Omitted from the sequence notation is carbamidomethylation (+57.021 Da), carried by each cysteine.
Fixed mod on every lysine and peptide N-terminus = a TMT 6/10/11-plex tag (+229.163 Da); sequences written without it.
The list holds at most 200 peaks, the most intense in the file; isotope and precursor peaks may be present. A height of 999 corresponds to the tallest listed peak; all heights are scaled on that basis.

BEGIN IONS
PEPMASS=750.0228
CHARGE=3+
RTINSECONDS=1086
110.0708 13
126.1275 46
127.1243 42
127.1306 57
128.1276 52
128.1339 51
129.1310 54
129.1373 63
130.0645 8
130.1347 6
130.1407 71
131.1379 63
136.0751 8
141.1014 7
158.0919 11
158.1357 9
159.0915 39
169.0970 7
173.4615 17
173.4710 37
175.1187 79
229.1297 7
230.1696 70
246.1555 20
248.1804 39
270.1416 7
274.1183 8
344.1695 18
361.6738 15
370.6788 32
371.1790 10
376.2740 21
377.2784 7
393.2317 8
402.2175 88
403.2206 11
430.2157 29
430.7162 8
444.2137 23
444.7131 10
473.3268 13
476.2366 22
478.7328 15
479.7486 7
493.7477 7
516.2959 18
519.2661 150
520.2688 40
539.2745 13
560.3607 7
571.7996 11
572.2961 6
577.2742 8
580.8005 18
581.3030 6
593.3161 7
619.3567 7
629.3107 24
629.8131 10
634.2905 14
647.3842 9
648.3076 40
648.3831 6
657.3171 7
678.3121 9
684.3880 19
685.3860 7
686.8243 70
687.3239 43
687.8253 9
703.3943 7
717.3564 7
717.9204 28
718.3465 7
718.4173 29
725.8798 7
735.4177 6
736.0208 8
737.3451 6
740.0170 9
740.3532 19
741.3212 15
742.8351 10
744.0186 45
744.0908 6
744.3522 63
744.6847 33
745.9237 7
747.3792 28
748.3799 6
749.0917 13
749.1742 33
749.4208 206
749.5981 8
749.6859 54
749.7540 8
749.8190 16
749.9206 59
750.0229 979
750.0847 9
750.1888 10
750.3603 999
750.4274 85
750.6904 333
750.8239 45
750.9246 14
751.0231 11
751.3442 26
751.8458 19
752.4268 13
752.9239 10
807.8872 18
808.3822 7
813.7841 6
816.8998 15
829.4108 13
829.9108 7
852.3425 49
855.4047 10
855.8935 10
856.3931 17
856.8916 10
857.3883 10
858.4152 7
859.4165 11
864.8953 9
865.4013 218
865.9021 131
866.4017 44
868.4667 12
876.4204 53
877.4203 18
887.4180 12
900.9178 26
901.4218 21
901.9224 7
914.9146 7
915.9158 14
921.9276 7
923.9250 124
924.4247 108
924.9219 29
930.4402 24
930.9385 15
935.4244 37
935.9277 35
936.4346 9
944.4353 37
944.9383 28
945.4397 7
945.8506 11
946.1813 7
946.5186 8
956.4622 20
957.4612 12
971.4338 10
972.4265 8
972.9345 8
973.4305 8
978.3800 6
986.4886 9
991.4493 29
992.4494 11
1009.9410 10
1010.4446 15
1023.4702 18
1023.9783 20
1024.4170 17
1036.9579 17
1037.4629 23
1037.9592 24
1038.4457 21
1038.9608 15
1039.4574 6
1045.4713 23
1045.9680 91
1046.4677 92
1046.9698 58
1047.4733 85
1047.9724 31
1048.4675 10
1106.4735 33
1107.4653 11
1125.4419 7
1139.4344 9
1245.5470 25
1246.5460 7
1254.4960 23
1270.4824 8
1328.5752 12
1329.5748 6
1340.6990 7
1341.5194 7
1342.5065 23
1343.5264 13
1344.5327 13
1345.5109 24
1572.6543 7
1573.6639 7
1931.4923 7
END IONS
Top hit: GDHSNFVRDDELDASWR, very high, 99%
Formula: C93[13C]4H143N28[15N]O33; Precursor error: -1.9 ppm; Intensity explained: 69%; Bonds covered: 14 of 16
Annotated peaks: 750.36 [p+++ isotope]; 750.02 [p+++]; 750.69 [p+++ 2nd isotope]; 865.40 [b13++]; 519.27 [y4+]; 865.90 [b13++ isotope]; 923.93 [y15++]; 924.42 [y15++ isotope]; 402.22 [b2+]; 175.12 [y1+]; 130.14 [reporter]; 230.17 [intact tag]; 686.82 [b10++]; 131.14 [reporter]; 129.14 [reporter]; 744.35 [p-H2O+++ isotope]; 127.13 [reporter]; 129.13 [reporter]; 876.42 [y7+]; 128.13 [reporter]; 128.13 [reporter]; 126.13 [reporter]; 744.02 [p-H2O+++]; 866.40 [b13++ 2nd isotope]; 687.32 [b10++ isotope]; 127.12 [reporter]; 520.27 [y4+ isotope]; 159.09 [imm(W)]; 944.44 [b15++]; 935.42 [b15-H2O++]; 935.93 [b15-H2O++ isotope]; 744.68 [p-H2O+++ 2nd isotope]; 1106.47 [y9+]; 370.68 [b5++]; 924.92 [y15++ 2nd isotope]; 430.22 [y3-H2O+]; 991.45 [y8+]; 944.94 [b15++ isotope]; 747.38 [y6+]; 900.92 [b14++]; 1245.55 [y10-NH3+]; 629.31 [b9++]; 444.21 [b6++]; 901.42 [b14++ isotope]; 740.35 [b5+]; 807.89 [b12++]; 344.17 [y2-NH3+]; 877.42 [y7+ isotope]; 856.39 [b13-H2O++]; 361.67 [b5-H2O++]; 634.29 [y5+]; 110.07 [imm(H)]; 539.27 [b3+]; 887.42 [b6+]; 751.02 [p+++ 3rd isotope]; 403.22 [b2+ isotope]; 571.80 [b8++]; 992.45 [y8+ isotope]; 158.09 [y1-NH3+]; 444.71 [b6++ isotope]; 742.84 [b11-NH3++]; 857.39 [b13-H2O++ 2nd isotope]; 371.18 [b5++ isotope]; 856.89 [b13-H2O++ isotope]; 629.81 [b9++ isotope]; 936.43 [b15-H2O++ 2nd isotope]; 986.49 [b7+]; 687.83 [b10++ 2nd isotope]; 678.31 [b10-NH3++]; 274.12 [int(SW)]; 945.44 [b15++ 2nd isotope]; 808.38 [b12++ isotope]; 858.42 [y7-H2O+]; 914.91 [y15-H2O++]; 1246.55 [y10-NH3+ isotope]; 901.92 [b14++ 2nd isotope]; 493.75 [b7++]; 270.14 [b3++]; 572.30 [b8++ isotope]; 130.13 [reporter]; 748.38 [y6+ isotope]

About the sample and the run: The sample under study is from Thermochaetoides thermophila. Conditions of this sample: strain: CGMCC 3.17990; material: mycelium; medium: CCM medium; time: 3 days growth; temperature: 30, 50 and 55 °C mixed in one TMT set; fraction: 3. Digestion protease: trypsin. Recorded with HCD fragmentation (instrument: Q Exactive Plus).